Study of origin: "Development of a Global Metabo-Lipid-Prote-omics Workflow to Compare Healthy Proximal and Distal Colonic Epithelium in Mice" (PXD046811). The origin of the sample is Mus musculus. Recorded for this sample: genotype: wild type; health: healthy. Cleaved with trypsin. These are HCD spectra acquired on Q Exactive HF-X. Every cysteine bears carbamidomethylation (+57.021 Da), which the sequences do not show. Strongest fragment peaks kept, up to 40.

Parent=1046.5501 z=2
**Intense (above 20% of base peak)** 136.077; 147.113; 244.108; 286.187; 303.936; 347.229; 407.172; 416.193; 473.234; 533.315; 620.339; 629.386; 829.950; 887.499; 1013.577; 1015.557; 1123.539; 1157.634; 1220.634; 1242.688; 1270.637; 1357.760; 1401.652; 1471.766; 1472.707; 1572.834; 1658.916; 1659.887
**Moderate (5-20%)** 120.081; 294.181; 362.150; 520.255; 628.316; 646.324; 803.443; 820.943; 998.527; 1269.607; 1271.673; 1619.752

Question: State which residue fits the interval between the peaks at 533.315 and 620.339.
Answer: The difference is 87.024, which corresponds to serine (S), residue mass 87.032.

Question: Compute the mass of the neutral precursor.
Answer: 2091.086 Da, where the mass equals 2 times (m/z − 1.00728).

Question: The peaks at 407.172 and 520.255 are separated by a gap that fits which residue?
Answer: Peak-to-peak difference 113.083; matches leucine or isoleucine (L/I), residue mass 113.084.

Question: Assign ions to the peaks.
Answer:
* 147.113 = y1
* 347.229 = y3
* 533.315 = y4
* 620.339 = y5
* 887.499 = y8
* 1015.557 = y9
* 1242.688 = y11
* 1572.834 = y14
* 244.108 = b2
* 407.172 = b3
* 520.255 = b4
* 998.527 = y9-NH3
* 136.077 = imm Y

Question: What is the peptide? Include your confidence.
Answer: GWYITTQNLQGPLSWTVK
Reliability: 99%
Also possible: none found

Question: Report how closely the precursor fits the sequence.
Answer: Using the theoretical m/z of 1046.5467, one obtains an error of +3.2 ppm.

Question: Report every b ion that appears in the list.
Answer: b2, b3 and b4.

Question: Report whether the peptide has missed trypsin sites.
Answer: No missed cleavages.

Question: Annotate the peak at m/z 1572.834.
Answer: That's y14 at m/z 1572.834, in other words the last 14 residues (TTQNLQGPLSWTVK), charge 1+.